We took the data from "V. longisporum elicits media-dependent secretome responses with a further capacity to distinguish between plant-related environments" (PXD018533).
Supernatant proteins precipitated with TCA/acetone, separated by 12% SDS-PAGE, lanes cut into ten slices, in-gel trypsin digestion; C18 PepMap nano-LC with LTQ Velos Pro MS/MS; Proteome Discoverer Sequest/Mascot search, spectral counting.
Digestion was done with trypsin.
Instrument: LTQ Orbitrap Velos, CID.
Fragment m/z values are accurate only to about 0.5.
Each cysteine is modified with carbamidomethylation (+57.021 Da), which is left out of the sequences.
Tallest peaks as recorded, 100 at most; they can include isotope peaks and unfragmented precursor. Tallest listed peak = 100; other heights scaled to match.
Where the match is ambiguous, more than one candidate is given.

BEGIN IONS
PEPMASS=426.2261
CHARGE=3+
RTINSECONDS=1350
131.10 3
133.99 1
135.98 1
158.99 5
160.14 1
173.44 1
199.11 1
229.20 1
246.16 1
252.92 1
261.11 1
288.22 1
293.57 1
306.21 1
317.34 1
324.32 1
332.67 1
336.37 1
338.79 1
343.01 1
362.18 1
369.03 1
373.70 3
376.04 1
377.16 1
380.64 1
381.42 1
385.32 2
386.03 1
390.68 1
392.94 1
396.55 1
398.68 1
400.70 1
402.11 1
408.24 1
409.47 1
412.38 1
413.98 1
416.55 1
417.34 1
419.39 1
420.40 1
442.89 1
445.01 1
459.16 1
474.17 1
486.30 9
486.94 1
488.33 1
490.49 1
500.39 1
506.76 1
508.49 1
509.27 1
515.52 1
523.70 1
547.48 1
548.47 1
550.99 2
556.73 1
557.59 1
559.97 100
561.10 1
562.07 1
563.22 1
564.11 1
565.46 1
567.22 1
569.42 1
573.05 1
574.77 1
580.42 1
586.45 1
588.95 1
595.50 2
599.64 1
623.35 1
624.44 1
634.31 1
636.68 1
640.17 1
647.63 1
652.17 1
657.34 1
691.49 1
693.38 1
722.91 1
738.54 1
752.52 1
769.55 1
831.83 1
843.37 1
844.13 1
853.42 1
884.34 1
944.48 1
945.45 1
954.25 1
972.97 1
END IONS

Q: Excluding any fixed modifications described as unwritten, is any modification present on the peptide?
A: No.

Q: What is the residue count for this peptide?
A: Residue count: 12.

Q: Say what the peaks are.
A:
m/z 486.30: y(9)^2
m/z 559.97: y(10)^2
m/z 373.70: y(10)^3
m/z 158.99: b(2)
m/z 131.10: a(2)

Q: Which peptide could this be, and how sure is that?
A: SAFSDANRPALK (0.99)